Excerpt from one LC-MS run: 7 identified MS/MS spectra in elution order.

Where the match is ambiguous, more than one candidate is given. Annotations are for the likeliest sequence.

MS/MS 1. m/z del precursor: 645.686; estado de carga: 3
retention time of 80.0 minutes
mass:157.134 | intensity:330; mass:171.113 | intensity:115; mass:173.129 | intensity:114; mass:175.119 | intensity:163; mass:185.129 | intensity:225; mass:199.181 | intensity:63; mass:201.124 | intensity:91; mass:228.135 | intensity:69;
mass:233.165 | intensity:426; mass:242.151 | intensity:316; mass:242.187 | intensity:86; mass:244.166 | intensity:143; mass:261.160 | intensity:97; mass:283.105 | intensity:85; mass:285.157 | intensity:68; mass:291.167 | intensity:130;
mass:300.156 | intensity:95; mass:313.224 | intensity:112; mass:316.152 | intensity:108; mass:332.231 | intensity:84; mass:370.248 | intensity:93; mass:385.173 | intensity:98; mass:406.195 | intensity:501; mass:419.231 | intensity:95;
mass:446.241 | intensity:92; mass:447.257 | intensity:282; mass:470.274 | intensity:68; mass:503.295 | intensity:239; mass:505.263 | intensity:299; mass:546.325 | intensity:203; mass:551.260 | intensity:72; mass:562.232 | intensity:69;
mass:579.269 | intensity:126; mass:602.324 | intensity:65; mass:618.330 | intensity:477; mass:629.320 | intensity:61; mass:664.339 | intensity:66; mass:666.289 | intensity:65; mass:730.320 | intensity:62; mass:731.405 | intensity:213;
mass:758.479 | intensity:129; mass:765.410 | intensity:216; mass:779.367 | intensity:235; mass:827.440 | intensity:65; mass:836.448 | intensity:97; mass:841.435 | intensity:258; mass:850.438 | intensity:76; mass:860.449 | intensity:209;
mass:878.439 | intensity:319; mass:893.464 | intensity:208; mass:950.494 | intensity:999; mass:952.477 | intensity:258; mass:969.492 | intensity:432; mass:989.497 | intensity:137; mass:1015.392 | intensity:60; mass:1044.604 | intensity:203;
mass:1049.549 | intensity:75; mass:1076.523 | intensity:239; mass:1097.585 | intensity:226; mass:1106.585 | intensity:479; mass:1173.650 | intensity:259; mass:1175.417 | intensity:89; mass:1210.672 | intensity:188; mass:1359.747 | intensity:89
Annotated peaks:
- 332.231: y3 +GKK
- 447.257: y4 +D
- 546.325: y5 +V
- 758.479: y7 +LV
- 1044.604: y10 +GTQ
- 1173.650: y11 +E
- 1359.747: y13 +SV
- 261.160: b2 +FI
- 233.165: a2
Leading candidate: FISDISVEGTQLVVDGKK
Certainty: probable, 90%
Calculated mass: 1934.0361 Da
Share of listed intensity explained: 15%
Bond coverage: 8 of 17
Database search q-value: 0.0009
Protein match: Glyceraldehyde 3-phosphate dehydrogenase NAD(P) binding domain-containing protein (g.25440, A0A1B6EKT3)

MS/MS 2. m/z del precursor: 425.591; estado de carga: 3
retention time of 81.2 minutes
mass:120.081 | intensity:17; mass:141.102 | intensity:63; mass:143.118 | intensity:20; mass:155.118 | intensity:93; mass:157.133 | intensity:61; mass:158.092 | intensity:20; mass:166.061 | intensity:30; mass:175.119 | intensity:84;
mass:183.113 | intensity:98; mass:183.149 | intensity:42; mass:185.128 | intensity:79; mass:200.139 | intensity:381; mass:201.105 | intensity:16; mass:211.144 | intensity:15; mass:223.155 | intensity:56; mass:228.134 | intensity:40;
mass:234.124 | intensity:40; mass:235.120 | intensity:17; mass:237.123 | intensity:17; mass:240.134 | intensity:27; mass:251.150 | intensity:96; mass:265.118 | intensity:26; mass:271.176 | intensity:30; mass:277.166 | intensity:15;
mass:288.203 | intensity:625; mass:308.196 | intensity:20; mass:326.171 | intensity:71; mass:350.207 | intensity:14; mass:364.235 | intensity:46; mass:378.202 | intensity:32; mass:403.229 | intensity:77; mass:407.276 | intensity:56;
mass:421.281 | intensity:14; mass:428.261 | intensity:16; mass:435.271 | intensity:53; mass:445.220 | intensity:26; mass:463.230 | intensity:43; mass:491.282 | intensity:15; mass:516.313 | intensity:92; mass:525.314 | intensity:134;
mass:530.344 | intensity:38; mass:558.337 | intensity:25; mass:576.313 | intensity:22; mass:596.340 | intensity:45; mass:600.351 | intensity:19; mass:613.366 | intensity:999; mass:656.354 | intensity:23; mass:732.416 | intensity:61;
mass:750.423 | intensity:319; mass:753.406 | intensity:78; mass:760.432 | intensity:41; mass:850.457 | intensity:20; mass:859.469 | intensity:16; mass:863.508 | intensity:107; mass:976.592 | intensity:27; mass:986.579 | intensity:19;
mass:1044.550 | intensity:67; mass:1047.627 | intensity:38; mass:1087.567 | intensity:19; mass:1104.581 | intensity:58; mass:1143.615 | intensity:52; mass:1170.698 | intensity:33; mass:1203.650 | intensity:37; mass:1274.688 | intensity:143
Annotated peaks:
- 175.119: y1 +R
- 288.203: y2 +L
- 403.229: y3 +D
- 516.313: y4 +L
- 613.366: y5 +P
- 750.423: y6 +H
- 863.508: y7 +L
- 976.592: y8 +L
- 1047.627: y9 +A
- 228.134: b2 +NI
- 158.092: y1-NH3
- 596.340: y5-NH3
- 732.416: y6-H2O
- 428.261: b8-NH3++
- 200.139: a2
- 271.176: a3
- 157.133: int IA-CO
- 183.149: int PL-CO
- 185.128: int IA
- 211.144: int PL
- 223.155: int LH-CO
- 235.120: int HP
- 251.150: int LH
- 326.171: int PLD
- 364.235: int LLH
- 435.271: int ALLH
- 463.230: int HPLD
Leading candidate: NIALLHPLDLR
Certainty: confident, 99%
Calculated mass: 1273.7507 Da
Share of listed intensity explained: 70%
Bond coverage: 9 of 10
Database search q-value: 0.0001

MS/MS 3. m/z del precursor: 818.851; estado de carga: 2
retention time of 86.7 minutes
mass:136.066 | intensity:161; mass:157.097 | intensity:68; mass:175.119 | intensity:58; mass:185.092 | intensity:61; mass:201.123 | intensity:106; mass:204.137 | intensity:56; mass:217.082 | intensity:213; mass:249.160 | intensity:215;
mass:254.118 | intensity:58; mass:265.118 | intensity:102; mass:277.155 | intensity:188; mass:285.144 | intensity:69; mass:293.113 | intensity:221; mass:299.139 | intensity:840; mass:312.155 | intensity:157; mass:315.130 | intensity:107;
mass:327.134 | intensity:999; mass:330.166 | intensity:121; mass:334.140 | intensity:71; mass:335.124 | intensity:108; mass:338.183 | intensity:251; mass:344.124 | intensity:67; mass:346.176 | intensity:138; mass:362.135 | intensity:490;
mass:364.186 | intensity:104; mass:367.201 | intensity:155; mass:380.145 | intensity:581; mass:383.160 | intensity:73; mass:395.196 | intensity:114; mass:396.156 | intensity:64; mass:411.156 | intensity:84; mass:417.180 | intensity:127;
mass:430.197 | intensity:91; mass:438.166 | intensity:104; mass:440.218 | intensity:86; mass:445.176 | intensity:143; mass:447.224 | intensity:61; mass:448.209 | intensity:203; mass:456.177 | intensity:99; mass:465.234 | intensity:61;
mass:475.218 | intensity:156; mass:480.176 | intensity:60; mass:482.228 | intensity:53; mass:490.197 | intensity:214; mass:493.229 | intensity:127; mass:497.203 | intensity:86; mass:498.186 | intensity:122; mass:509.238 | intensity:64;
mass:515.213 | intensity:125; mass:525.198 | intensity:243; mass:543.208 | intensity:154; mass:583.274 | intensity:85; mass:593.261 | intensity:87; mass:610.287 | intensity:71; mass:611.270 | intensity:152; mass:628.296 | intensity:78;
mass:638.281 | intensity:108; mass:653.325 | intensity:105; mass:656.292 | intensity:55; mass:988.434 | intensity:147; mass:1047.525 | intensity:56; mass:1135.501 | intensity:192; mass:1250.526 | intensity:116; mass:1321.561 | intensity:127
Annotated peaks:
- 175.119: y1 +R
- 338.183: y2 +Y
- 653.325: y5 +ISD
- 988.434: y8 +GYD
- 1135.501: y9 +F
- 1250.526: y10 +D
- 1321.561: y11 +A
- 185.092: b2 +SP
- 157.097: a2
Leading candidate: SPMADFGYDISDYR
Certainty: probable, 90%
Calculated mass: 1635.6875 Da
Share of listed intensity explained: 11%
Bond coverage: 8 of 13
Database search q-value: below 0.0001
Protein match: alpha-glucosidase (g.27198, A0A1B6EIG7)

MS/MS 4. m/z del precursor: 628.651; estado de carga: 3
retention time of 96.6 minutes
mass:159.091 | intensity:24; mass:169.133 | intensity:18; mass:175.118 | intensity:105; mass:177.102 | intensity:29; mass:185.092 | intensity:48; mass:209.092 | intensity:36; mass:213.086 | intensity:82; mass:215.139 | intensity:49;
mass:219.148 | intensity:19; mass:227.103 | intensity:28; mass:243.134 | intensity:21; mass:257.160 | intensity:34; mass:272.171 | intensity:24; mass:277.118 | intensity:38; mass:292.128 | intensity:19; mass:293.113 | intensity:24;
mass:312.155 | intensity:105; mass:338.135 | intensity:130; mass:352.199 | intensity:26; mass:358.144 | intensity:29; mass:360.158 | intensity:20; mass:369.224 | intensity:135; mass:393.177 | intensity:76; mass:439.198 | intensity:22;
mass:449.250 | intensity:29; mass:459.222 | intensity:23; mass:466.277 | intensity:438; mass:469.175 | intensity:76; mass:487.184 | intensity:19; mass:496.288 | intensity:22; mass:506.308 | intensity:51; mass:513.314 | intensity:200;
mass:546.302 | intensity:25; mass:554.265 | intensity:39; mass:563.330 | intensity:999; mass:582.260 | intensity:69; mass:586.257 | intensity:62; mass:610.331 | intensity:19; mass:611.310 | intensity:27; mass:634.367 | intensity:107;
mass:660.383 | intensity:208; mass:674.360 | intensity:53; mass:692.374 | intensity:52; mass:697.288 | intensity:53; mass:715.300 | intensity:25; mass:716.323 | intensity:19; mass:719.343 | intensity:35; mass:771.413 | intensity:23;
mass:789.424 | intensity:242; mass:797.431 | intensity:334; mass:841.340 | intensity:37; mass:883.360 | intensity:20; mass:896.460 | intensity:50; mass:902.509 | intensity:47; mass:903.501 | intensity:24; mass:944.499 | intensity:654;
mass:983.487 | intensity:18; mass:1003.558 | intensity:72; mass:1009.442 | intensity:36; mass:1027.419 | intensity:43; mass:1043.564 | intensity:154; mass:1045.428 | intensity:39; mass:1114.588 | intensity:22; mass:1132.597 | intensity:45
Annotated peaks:
- 175.118: y1 +R
- 513.314: y4 +PQI
- 257.160: y4++
- 660.383: y5 +F
- 789.424: y6 +E
- 902.509: y7 +L
- 1003.558: y8 +T
- 1132.597: y9 +E
- 496.288: y4-NH3
- 771.413: y6-H2O
- 1114.588: y9-H2O
Leading candidate: SAYESTLETLEFPQIR
Certainty: probable, 90%
Calculated mass: 1882.9313 Da
Share of listed intensity explained: 18%
Bond coverage: 7 of 15
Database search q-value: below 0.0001
Likely interfering peptide: EPEMIDWSGFEPPPPR, 3+, precursor 628.63. Ions: b2 227.103, y2 272.171, y3 369.224, y4 466.277, b4 487.184, y5 563.330, y6 692.374, b6 715.300, y8 896.460, b9 1045.428

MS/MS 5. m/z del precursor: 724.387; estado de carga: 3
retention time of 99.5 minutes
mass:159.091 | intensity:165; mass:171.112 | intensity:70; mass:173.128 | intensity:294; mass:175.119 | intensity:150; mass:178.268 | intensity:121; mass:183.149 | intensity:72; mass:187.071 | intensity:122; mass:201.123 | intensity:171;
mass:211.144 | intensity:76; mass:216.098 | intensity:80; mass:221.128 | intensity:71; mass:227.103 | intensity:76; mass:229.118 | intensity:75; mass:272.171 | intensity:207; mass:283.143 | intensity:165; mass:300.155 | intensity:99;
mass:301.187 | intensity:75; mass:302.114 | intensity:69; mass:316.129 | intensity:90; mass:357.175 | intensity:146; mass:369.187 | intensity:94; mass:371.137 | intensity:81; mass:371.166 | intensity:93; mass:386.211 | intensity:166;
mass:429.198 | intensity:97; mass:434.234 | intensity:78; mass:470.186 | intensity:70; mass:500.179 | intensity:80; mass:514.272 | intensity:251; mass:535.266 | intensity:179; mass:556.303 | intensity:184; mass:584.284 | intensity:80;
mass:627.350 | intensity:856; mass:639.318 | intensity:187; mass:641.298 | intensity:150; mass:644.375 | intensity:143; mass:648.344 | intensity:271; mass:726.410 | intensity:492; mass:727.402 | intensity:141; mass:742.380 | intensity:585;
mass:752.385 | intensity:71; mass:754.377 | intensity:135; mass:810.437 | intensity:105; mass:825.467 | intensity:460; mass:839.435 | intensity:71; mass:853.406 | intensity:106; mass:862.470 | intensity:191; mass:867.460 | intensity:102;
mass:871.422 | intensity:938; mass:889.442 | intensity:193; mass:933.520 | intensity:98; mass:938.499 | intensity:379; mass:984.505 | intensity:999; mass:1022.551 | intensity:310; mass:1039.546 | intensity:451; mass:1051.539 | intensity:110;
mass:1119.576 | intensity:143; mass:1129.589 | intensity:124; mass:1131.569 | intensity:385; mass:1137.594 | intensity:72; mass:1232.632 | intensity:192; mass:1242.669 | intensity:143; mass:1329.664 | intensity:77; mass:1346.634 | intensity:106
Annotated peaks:
- 175.119: y1 +R
- 272.171: y2 +P
- 514.272: y4 +QN
- 742.380: y6 +DI
- 871.422: y7 +E
- 984.505: y8 +L
- 1131.569: y9 +F
- 1232.632: y10 +T
- 386.211: b3 +KQE
- 229.118: b4++ +A
- 556.303: b5 +V
- 627.350: b6 +A
- 726.410: b7 +V
- 825.467: b8 +V
- 369.187: y3-NH3
- 853.406: y7-H2O
- 1329.664: y11-NH3
- 1022.551: b10-H2O
- 171.112: int AV
- 216.098: int NT
- 300.155: int EAV
- 357.175: int DIQ
Leading candidate: KQEAVAVVNTFLEDIQNPR
Certainty: confident, 99%
Calculated mass: 2170.1382 Da
Share of listed intensity explained: 55%
Bond coverage: 14 of 18
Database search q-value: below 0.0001
Protein match: Uncharacterized protein (g.33672, A0A1B6EQ30)

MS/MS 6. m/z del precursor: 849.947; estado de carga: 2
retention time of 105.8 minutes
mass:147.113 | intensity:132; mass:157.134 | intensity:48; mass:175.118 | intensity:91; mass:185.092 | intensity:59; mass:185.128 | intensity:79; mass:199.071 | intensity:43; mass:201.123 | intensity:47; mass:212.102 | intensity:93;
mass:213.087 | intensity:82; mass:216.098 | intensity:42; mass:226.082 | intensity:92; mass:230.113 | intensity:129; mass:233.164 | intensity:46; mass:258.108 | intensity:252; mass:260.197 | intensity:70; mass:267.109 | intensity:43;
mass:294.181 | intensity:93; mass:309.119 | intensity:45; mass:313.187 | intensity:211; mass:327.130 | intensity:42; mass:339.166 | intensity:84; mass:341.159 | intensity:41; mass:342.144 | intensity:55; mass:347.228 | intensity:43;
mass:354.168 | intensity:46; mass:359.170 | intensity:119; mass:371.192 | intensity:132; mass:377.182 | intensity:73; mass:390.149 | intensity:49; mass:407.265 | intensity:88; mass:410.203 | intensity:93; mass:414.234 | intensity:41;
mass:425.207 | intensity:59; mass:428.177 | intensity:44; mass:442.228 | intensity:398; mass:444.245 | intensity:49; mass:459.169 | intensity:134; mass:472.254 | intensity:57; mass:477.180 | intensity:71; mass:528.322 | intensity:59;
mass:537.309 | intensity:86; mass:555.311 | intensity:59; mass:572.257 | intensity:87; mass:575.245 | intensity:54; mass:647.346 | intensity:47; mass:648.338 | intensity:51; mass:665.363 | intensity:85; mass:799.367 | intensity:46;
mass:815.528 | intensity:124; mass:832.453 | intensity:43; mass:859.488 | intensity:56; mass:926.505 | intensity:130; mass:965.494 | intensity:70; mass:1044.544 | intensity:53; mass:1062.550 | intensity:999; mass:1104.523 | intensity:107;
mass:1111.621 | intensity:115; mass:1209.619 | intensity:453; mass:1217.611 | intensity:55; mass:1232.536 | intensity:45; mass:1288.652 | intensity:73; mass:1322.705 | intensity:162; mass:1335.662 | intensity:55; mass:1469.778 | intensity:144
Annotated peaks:
- 175.118: y1 +R
- 965.494: y8
- 1062.550: y9 +P
- 1209.619: y10 +F
- 1322.705: y11 +L
- 1469.778: y12 +F
- 230.113: b2 +QT
- 377.182: b3 +F
- 832.453: y7-H2O
- 1044.544: y9-H2O
- 212.102: b2-H2O
- 213.087: b2-NH3
- 359.170: b3-H2O
- 472.254: b4-H2O
- 428.177: int PDSQ
- 575.245: int PDSQF
Leading candidate: QTFLFPDSQFISLR
Certainty: probable, 90%
Calculated mass: 1697.8777 Da
Share of listed intensity explained: 40%
Bond coverage: 6 of 13
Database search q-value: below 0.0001
Protein match: Uncharacterized protein (g.5067, A0A1B6G2R6)

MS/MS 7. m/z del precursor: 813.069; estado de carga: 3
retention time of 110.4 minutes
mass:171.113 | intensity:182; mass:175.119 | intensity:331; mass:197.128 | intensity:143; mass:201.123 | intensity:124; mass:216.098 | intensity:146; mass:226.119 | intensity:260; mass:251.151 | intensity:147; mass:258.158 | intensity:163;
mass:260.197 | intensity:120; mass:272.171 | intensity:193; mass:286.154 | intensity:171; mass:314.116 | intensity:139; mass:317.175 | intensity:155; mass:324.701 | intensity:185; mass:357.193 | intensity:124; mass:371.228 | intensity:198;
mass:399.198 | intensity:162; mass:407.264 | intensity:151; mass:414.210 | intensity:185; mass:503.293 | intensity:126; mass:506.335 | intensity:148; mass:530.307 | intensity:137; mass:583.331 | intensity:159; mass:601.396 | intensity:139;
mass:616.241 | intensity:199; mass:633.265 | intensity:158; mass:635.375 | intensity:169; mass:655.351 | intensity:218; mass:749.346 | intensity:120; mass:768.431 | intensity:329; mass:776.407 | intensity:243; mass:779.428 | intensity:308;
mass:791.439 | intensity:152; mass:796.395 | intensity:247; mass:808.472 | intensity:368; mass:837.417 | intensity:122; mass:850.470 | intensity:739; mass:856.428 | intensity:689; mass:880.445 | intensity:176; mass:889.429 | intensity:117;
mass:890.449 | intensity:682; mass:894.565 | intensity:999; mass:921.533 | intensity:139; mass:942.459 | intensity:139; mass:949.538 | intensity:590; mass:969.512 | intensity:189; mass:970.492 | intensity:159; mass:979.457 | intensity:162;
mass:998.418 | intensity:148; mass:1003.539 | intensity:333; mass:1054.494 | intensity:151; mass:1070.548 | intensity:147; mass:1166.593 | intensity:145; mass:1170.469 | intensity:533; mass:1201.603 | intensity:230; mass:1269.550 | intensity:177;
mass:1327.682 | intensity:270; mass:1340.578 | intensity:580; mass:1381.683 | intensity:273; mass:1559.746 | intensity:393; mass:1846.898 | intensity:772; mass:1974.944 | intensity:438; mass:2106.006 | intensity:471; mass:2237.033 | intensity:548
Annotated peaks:
- 175.119: y1 +R
- 503.293: y4 +INT
- 776.407: y6 +SW
- 890.449: y7 +N
- 1003.539: y8 +I
- 1166.593: y9 +Y
- 1381.683: y11 +TN
- 633.265: b5
- 258.158: y2-H2O
- 616.241: b5-NH3
- 216.098: a2
Leading candidate: QDFNQPQVVTNYINSWINTR
Certainty: probable, 90%
Calculated mass: 2436.1822 Da
Share of listed intensity explained: 16%
Bond coverage: 8 of 19
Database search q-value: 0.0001

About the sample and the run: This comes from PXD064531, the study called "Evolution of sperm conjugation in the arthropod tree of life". Conditions of this sample: organism: Cuerna striata; material: spermatostyles (pooled from several males); extract: SDS-PAGE gel slice, in-gel tryptic digest; fraction: gel slice 2. Peptides were produced with trypsin as the protease. Measurements were performed with Orbitrap Fusion Lumos as the instrument.